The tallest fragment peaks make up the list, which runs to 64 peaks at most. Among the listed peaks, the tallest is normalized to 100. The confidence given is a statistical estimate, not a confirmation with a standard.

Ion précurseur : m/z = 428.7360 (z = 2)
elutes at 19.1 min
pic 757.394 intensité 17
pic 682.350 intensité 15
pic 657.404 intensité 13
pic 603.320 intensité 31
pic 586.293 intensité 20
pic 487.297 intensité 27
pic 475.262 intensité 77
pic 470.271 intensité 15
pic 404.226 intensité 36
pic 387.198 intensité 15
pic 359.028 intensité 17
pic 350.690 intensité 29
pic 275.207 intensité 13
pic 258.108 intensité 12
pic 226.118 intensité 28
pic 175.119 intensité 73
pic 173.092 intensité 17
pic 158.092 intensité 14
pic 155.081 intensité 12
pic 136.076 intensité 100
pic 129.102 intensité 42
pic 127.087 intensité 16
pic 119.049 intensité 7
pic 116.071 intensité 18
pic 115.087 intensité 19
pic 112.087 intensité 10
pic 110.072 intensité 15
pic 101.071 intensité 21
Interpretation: VGPQATGAR, 0.99
Mods: none
Elemental formula: C35H61N13O12
Matched intensity: 65%
Bonds covered: 6 of 8
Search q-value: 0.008
Protein: Iron-regulated ABC transporter membrane component SufB (Synpcc7942_1735, Q31MF4)
Organism: Synechococcus elongatus
Explained peaks:
175.119  y1 +R
404.226  y4 +TGA
475.262  y5 +A
603.320  y6 +Q
350.690  y7^2 +P
757.394  y8 +G
682.350  b8
158.092  y1-NH3
387.198  y4-NH3
586.293  y6-NH3
129.102  a2
127.087  GP-CO internal
155.081  GP internal
173.092  AT internal
226.118  PQ internal
101.071  Imm-Q
112.087  Imm-R-NH3

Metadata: The analysed material came from Synechococcus elongatus PCC 7942 = FACHB-805. Experimental condition: strain: PCC 7942; material: isolated thylakoid membranes; genotype: wild type; medium: BG11; treatment: growth light (40 µmol photons m-2 s-1); time: 14 days. Digestion protease: trypsin. Note that the instrument was Q Exactive.